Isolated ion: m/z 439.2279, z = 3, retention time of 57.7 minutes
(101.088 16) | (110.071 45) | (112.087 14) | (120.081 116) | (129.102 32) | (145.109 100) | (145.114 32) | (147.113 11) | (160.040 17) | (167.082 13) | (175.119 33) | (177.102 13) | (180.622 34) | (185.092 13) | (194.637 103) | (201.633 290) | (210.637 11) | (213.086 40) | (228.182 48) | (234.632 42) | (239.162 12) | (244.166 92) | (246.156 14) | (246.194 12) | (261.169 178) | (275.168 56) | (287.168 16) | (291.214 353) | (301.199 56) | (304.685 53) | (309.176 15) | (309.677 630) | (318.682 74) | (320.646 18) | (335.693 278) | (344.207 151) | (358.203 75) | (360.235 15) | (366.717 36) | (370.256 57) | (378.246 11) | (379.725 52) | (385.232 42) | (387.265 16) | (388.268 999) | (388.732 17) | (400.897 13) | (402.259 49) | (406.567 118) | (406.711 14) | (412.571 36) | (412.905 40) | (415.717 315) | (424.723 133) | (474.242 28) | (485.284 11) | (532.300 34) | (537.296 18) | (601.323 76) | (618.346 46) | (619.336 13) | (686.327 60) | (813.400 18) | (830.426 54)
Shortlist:
  (itraq4)-TRFS(ph)PDPK(itraq4) 99%
PTMs: an iTRAQ 4-plex tag on the N-terminus, phosphorylation on S4 and an iTRAQ 4-plex tag on K8; Error: +3.2 ppm; Matched intensity: 65%; Bonds covered: 5 of 7; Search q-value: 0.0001; Source protein: Tetratricopeptide repeat protein 28 (Ttc28, Q80XJ3); Organism: Mus musculus; Neutral mass: 1314.662 Da
Fragment ions:
388.268,y2
309.677,b4-H3PO4^2
291.214,y1
415.717,b6-H3PO4^2
201.633,b2^2
406.567,p-H3PO4^3
120.081,imm. F
194.637,y2^2
145.109,cleaved tag
358.203,b5-H3PO4^2
370.256,y2-H2O
275.168,b3^2
830.426,b6-H3PO4
402.259,b2
618.346,b4-H3PO4
385.232,b2-NH3
213.086,int PD
532.300,b3-NH3
112.087,imm. R-NH3
246.156,b1
185.092,int PD-CO
485.284,y3-H2O

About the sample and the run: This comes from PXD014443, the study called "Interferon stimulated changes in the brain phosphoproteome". The sample originates from Mus musculus. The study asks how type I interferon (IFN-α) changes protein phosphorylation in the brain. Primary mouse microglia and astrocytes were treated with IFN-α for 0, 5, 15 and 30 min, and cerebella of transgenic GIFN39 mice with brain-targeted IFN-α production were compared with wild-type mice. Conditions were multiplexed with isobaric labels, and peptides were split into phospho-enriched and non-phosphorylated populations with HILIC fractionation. Sample details: material: primary astrocytes; extract: singly phosphorylated peptides; fraction: 2. The digest was prepared with trypsin. MS/MS acquired on Q Exactive.